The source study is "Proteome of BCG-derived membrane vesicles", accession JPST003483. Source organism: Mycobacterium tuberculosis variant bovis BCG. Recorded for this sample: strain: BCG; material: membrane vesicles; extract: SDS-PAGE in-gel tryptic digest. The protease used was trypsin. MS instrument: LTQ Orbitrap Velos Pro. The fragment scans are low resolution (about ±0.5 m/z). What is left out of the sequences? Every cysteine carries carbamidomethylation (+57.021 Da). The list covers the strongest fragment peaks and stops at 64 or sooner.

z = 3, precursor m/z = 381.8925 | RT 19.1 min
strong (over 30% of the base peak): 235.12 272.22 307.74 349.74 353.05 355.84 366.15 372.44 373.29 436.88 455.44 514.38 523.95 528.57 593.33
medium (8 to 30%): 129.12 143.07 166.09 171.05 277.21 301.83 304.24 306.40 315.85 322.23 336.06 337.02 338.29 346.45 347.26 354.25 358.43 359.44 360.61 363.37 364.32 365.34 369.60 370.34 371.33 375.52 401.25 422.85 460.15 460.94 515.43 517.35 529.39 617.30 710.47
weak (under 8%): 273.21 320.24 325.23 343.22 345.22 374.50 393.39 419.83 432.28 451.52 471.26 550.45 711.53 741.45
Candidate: PHAKPVIEPR
Posterior probability: 99%
Formula: C52H86N16O13; Calculated monoisotopic mass: 1142.6560 Da; Error: -0.3 ppm; Intensity explained: 45%; Backbone bonds with an ion: 7 of 9; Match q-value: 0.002; From protein: Uncharacterized GMC-type oxidoreductase Rv1279 (Rv1279, P9WMV5); Precursor neutral mass: 1142.656 Da; Order not shown by the fragments: P5-V6, P9-R10
Marked peaks:
ion	m/z
y(9) 3+	349.74
y(9) 2+	523.95
y(2)	272.22
y(8) 2+	455.44
b(2)	235.12
b(7) 2+	372.44
y(4)	514.38
b(8) 2+	436.88
y(6) 2+	355.84
y(6)	710.47
b(7)-H2O 2+	363.37
b(6) 2+	315.85
y(3)	401.25
y(4) isotope	515.43
y(8) 3+	304.24
y(6) isotope	711.53
y(7) 2+	419.83